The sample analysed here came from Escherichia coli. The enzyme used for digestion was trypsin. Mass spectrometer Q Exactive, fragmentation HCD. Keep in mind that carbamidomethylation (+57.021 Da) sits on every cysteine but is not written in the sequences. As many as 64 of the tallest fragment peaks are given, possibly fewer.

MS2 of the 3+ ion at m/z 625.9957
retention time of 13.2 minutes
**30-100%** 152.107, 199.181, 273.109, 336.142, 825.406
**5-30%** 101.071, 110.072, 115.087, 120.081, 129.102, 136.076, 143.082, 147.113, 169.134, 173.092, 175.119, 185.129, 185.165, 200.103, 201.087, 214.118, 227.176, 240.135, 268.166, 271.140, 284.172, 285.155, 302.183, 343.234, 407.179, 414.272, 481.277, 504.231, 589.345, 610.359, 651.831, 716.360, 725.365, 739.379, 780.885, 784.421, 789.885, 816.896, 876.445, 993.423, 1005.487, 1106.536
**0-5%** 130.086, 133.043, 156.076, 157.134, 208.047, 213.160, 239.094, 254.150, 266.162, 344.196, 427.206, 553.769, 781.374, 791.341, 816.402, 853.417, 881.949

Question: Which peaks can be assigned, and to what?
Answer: 147.113: y1, 284.172: y2, 739.379: y6, 876.445: y7, 1005.487: y8, 1106.536: y9, 553.769: y9^2+, 651.831: y10^2+, 725.365: y11^2+, 789.885: y12^2+, 825.406: y13^2+, 881.949: y14^2+, 227.176: b2, 129.102: y1-18, 130.086: y1-17, 266.162: y2-18, 716.360: y11-18^2+, 780.885: y12-18^2+, 781.374: y12-17^2+, 816.402: y13-18^2+, 816.896: y13-17^2+, 199.181: a2, 101.071: immonium Q, 110.072: immonium H, 120.081: immonium F

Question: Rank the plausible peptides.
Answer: LLAEFK(cr)TEHAQQQHK, high, 99%

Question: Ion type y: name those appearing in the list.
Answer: y1, y2, y6, y7, y8, y9, y10, y11, y12, y13 and y14.

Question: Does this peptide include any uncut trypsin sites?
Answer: The peptide contains none.